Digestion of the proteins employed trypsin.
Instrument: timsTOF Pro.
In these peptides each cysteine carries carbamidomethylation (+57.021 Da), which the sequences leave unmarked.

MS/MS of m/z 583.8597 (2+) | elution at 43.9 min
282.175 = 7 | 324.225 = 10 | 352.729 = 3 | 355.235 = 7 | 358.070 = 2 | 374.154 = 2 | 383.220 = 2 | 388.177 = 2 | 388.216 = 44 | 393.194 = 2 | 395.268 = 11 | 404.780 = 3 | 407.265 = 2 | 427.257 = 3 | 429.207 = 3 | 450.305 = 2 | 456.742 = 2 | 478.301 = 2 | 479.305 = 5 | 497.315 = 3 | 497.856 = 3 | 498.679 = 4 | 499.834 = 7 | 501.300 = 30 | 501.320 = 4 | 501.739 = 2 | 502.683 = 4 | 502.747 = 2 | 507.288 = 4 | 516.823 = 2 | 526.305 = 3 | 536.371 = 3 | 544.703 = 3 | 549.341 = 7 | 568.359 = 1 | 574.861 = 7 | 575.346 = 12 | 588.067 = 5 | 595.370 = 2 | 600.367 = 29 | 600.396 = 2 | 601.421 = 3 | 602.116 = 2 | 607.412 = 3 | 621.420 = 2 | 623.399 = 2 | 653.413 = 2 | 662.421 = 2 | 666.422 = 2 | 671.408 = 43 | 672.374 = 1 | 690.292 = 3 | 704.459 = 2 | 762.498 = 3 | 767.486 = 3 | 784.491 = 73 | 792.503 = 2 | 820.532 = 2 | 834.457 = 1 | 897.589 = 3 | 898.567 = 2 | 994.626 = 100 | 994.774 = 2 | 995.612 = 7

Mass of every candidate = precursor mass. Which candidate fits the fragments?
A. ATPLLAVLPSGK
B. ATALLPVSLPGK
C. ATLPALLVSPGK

The answer is A. Ion types: b and y; matched: 8 for A, 4 for B and 4 for C.

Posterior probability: 99%
Peak annotations: 324.225 is int(PLL), 388.216 is y4, 478.301 is b5-H2O, 501.300 is y5, 549.341 is b6-H2O, 574.861 is precursor-H2O++, 575.346 is precursor-NH3++, 600.367 is y6, 607.412 is int(PLLAVL), 666.422 is b7, 671.408 is y7, 784.491 is y8, 897.589 is y9, 994.626 is y10